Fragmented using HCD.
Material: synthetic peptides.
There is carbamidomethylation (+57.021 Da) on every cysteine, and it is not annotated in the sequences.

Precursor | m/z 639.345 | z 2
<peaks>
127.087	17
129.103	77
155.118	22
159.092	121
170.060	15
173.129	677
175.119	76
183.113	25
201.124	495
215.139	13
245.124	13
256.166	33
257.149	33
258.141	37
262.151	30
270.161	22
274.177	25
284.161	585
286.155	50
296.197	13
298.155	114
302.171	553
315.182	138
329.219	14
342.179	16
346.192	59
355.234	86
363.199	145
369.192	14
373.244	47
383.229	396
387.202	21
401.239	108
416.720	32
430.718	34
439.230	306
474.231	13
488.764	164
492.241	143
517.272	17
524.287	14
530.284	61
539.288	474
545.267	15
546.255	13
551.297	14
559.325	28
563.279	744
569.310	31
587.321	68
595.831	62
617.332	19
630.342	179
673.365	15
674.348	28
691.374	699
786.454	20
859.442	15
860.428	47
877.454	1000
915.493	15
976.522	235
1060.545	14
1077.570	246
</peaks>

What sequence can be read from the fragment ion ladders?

Neutral mass 1276.675 Da (precursor m/z 639.345, 2+).

The y-ion series, read from the C-terminus, with a start of 19.018 (water plus a proton):
y1 175.119: +156.101 = R
y2 262.151: +87.032 = S
y3 363.199: +101.048 = T
y4 492.241: +129.042 = E
y5 563.279: +71.038 = A
y6 691.374: +128.095 = K
y7 877.454: +186.080 = W
y8 976.522: +99.068 = V
y9 1077.570: +101.048 = T
Gap from the last y ion to MH+: 200.11 = a gap (could be L/I + S, or T + V, in either order)

b ions read from the N-terminal end; the starting point is a proton (1.007):
b2 201.124: +200.117 = a gap (could be L/I + S, or T + V, in either order)
b3 302.171: +101.047 = T
b4 401.239: +99.068 = V
b5 587.321: +186.082 = W
b7 786.454: +199.133 = a gap (could be A + K, in either order)
b8 915.493: +129.039 = E
(MH+ - H2O) less the final b ion: 344.18 = an unassigned stretch

So far the sequence reads (200.117 Da)TVWKAETSR, with masses in place of the unread parts.

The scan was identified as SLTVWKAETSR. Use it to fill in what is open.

200.117: SL, 200.116 by calculation
Total: 1276.678 Da calculated, 1276.675 Da from the precursor.

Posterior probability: 99%
Interpreted peaks:
159.092	immonium W
173.129	a2
175.119	y1
183.113	b2-H2O
201.124	b2
215.139	internal LT
245.124	y2-NH3
262.151	y2
274.177	a3
284.161	b3-H2O
286.155	internal VW
302.171	b3
315.182	internal WK
346.192	y6²⁺
363.199	y3
369.192	internal TVW-H2O
373.244	a4
383.229	b4-H2O
387.202	internal TVW
401.239	b4
430.718	y7-NH3²⁺
439.230	y7²⁺
474.231	y4-H2O
488.764	y8²⁺
492.241	y4
530.284	y9-H2O²⁺
539.288	y9²⁺
545.267	y5-H2O
546.255	y5-NH3
559.325	a5
563.279	y5
569.310	b5-H2O
587.321	b5
595.831	y10²⁺
630.342	precursor-H2O²⁺
673.365	y6-H2O
674.348	y6-NH3
691.374	y6
786.454	b7
859.442	y7-H2O
860.428	y7-NH3
877.454	y7
915.493	b8
976.522	y8
1060.545	y9-NH3
1077.570	y9